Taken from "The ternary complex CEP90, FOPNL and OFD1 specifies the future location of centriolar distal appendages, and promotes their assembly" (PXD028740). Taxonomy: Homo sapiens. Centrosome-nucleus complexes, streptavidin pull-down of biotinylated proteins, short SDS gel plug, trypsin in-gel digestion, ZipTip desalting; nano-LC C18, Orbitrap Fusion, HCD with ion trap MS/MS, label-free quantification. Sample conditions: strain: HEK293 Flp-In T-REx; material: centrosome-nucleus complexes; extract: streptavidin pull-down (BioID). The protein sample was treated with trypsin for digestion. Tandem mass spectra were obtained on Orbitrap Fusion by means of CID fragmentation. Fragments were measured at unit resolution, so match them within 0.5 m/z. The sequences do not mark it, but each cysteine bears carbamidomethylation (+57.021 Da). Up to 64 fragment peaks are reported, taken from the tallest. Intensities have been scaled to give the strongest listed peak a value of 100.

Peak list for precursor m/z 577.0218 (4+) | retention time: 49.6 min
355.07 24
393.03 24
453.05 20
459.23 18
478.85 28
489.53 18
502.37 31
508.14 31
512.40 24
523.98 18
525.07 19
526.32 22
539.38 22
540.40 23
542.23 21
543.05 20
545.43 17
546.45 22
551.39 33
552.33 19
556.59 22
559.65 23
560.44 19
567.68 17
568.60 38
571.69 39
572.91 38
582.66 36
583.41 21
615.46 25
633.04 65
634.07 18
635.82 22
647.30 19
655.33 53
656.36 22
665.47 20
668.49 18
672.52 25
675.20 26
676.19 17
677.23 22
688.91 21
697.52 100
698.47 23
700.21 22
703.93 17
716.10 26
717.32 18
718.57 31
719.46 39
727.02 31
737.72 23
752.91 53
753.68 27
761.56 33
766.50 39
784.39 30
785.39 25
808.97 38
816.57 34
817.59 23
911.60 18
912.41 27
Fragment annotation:
912.41  y10
571.69  y12^2
615.46  y13^2
816.57  y17^2
582.66  b12^2
633.04  b13^2
697.52  b14^2 or y7
Top candidate: TGAETITEATTSTEGTGTSGTGFK
Chance of being right: 0.90
Calculated monoisotopic mass: 2304.0605 Da | Precursor mass error: -1.0 ppm | Share of listed intensity explained: 19% | Bond coverage: 5 of 23 | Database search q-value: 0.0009 | Taxon: Homo sapiens | Order not shown by the fragments: T1-T7, E8-T11, G15-K24